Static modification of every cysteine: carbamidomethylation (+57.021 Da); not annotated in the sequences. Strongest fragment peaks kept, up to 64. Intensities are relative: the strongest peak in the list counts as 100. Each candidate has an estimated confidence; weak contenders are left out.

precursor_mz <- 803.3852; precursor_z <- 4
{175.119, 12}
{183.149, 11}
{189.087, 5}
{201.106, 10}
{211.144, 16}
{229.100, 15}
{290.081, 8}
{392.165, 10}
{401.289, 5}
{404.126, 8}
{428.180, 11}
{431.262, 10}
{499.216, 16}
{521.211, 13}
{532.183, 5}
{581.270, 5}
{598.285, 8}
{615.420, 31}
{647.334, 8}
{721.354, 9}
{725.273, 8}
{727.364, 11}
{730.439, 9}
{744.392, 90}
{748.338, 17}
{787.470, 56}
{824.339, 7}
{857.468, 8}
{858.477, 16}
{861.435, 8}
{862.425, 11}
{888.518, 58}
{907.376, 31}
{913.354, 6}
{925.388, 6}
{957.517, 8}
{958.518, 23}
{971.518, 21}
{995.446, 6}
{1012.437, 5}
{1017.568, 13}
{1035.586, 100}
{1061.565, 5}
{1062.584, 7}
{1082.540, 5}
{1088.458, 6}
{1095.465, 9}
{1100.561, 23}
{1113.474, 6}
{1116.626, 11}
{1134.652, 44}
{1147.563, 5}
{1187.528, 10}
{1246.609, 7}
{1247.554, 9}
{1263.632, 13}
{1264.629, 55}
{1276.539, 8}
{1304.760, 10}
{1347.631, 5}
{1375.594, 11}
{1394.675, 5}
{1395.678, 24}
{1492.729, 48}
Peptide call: STPGHTN[+0.9840]GCVTYVCENQGLVFTGDTLLIR
Conf.: very likely
Chemical formula: C137H216N38O47S2
Cleavages seen: 15 of 28
Residues whose order the peaks leave open: S1-T2, P3-T6, N7-C9, V10-T11, C14-Q17, G18-L19, T25-L26
Peak identities: y1 (175.119), b2 (189.087), y3 (401.289), CEN internal (404.126), CENQ internal (532.183), b6 (581.270), y5 (615.420), y6 (730.439), y7 (787.470), y8 (888.518), b9 (913.354), y9-H2O (1017.568), y9 (1035.586), b11-H2O (1095.465), b11 (1113.474), y10 (1134.652), b12 (1276.539), y12 (1304.760), b13 (1375.594)

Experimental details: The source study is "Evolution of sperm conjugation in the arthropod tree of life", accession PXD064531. Experimental condition: organism: Cuerna striata; material: spermatostyles (pooled from several males); extract: SDS-PAGE gel slice, in-gel tryptic digest; fraction: gel slice 4. Digestion enzyme: trypsin. The mass spectrometer was Orbitrap Fusion Lumos.